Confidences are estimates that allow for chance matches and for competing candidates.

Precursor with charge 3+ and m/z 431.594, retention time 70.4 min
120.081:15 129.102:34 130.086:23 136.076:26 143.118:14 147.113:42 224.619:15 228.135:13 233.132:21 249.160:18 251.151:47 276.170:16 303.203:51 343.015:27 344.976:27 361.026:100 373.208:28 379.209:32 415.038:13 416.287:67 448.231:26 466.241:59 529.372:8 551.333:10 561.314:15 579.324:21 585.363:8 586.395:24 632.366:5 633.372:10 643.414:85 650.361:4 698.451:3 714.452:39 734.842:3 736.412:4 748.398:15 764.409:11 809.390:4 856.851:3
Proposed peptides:
* IHQSLAGGIIGVK - 0.99
Intensity explained: 64% | Source protein: Heterogeneous nuclear ribonucleoprotein K (HNRNPK, P61978) | Precursor neutral mass: 1291.760 Da | Cleavage: one end was not made by the enzyme | Residues whose order the peaks leave open: I1-H2, G11-V12
Marked peaks: 129.10 [y1-18]; 130.09 [y1-17]; 147.11 [y1]; 224.62 [b4-18^2+]; 228.14 [int GGI]; 251.15 [b2]; 303.20 [y3]; 379.21 [b3]; 416.29 [y4]; 448.23 [b4-18]; 466.24 [b4]; 529.37 [y5]; 551.33 [a5]; 561.31 [b5-18]; 579.32 [b5]; 586.40 [y6]; 643.41 [y7]; 650.36 [b6]; 714.45 [y8]; 736.41 [a8]; 764.41 [b8]

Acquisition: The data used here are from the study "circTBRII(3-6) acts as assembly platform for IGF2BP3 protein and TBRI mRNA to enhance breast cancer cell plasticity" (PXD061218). The biological material was derived from Homo sapiens. Recorded for this sample: strain: MDA-MB-231; material: cell lysate; extract: RNA pull-down with biotinylated antisense probe, on-bead tryptic digest. The enzyme used for digestion was trypsin. Measured on Orbitrap Exploris 480 (HCD).